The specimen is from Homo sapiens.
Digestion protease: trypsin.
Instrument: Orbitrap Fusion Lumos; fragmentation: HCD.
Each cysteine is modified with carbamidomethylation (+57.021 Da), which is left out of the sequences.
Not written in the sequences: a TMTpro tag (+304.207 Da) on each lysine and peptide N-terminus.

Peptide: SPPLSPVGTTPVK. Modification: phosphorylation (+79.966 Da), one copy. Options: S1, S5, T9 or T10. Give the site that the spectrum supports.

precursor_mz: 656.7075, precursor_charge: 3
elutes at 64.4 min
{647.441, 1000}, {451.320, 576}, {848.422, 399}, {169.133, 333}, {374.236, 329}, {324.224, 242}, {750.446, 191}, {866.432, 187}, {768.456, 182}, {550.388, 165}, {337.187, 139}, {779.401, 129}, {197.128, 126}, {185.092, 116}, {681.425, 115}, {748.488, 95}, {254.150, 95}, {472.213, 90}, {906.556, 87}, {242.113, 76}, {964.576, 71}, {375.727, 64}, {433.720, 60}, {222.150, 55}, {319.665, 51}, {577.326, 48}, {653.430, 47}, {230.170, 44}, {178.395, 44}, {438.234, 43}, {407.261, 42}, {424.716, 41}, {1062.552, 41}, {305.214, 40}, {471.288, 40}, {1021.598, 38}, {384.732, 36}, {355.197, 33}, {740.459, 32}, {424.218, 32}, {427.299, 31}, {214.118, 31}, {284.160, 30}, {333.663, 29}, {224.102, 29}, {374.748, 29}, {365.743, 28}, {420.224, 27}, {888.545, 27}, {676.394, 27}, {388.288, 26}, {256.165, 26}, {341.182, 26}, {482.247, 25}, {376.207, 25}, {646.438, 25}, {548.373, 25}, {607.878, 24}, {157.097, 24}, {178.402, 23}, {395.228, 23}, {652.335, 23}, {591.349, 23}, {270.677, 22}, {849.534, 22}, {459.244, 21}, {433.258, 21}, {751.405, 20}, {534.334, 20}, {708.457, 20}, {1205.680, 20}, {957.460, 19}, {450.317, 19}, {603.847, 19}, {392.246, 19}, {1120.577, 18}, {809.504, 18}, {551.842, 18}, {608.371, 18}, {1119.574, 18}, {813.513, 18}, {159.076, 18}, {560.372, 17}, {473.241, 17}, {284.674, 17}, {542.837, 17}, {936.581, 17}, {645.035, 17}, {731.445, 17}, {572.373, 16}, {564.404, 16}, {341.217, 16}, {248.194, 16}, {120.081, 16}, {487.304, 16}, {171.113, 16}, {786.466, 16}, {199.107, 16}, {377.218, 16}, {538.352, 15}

S1, not S5, is consistent with b1 at 472.213 and b4 at 779.401. Localization to S1 is in line with b1 at 472.213, b4 at 779.401 and b5 at 866.432; localization to T9 is not. There is a fit between y4 at 748.488, b4 at 779.401 and b5 at 866.432 and S1, and none between y4 at 748.488, b4 at 779.401 and b5 at 866.432 and T10. The site turns out to be S1: S[+79.9663]PPLSPVGTTPVK.

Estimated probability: 99%
Fragment matches:
mz,ion
157.097,VG internal
159.076,GT internal
169.133,PV-CO internal
171.113,TP-CO internal
185.092,SP internal
197.128,PV internal
199.107,TP internal
254.150,PVG internal
284.160,SPV internal
305.214,intact tag
324.224,y3(2+)
341.182,SPVG internal
355.197,PVGT internal
365.743,y4-H2O(2+)
374.748,y4(2+)
395.228,PPLS internal
451.320,y1
471.288,b2-H3PO4
472.213,b1
542.837,y8-H2O(2+)
550.388,y2
551.842,y8(2+)
591.349,PPLSPV internal
647.441,y3
681.425,b4-H3PO4
748.488,y4
751.405,a4
768.456,b5-H3PO4
779.401,b4
848.422,b5-H2O
849.534,y5
866.432,b5
888.545,y6-H2O
906.556,y6
964.576,b7-H3PO4
1021.598,b8-H3PO4
1062.552,b7
1119.574,b8
1120.577,b8 M+1